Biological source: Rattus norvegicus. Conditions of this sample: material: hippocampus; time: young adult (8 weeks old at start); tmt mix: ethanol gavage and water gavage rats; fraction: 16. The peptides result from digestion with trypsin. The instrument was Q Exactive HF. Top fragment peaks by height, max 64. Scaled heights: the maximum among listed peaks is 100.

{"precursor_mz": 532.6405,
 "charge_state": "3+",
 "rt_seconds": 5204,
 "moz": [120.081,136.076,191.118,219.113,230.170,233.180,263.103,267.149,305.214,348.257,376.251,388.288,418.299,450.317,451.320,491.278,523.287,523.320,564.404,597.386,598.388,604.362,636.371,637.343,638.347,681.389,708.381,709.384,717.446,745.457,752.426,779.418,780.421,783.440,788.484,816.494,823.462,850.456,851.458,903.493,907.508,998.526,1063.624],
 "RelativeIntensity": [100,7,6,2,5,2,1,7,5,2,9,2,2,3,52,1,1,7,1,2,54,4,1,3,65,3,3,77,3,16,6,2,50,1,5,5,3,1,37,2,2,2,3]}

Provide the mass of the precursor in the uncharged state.
Taking the proton mass 1.00728 off the m/z and then multiplying by 3 gives 1594.900 Da.

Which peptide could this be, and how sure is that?
[+304.2071]-FADVGGFFK[+304.2071]
Reliability: 98%
Could also be: none in contention

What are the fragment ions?
F immonium = 120.081, b3 = 638.347, y2 = 598.388, y1 = 451.320, b6 = 851.458, y3 = 745.457, b2 = 523.320, cleaved tag = 305.214, a6 = 823.462, b7 = 998.526

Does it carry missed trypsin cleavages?
Missed cleavages: none.